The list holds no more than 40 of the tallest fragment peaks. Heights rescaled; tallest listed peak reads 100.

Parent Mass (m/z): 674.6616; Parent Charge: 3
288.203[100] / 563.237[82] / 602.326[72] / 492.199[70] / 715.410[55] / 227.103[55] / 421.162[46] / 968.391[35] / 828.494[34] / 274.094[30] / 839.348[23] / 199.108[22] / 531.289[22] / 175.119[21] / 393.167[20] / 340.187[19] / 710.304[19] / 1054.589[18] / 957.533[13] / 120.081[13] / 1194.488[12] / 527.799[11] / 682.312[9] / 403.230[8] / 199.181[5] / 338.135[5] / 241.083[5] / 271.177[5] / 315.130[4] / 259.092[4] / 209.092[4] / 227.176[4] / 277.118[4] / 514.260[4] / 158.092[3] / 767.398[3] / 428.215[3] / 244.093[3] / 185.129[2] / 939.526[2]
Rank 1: no reliable match

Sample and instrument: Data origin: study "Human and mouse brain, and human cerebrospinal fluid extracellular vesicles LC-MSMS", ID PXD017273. Organisms in this study: Homo sapiens and Mus musculus. The sample: material: cerebrospinal fluid extracellular vesicles; extract: phosphatidylserine affinity capture (MagCapture), in-gel digestion. Digest: trypsin. Instrument and fragmentation method: Q Exactive HF, HCD.